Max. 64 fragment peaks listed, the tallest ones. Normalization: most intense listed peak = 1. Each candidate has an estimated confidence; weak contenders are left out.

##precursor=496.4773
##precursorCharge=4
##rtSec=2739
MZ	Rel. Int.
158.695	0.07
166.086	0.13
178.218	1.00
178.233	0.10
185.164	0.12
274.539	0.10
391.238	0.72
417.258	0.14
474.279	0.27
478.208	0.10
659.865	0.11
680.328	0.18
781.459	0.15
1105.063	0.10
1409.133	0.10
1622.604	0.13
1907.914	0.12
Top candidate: [-17.0265]-QDDM[+15.9949]TSFYNTPPLGK[+114.0429]R
Assignment confidence: 0.60
Alternative assignments: none of these (0.40)
Peak annotations: 417.258 [y2], 474.279 [y3], 781.459 [y6], 391.238 [y6^2]

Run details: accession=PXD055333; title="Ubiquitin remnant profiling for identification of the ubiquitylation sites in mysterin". The sample derives from Homo sapiens. Protein digestion was performed with trypsin. For these measurements the instrument was Orbitrap Fusion Lumos and fragmentation was done by HCD.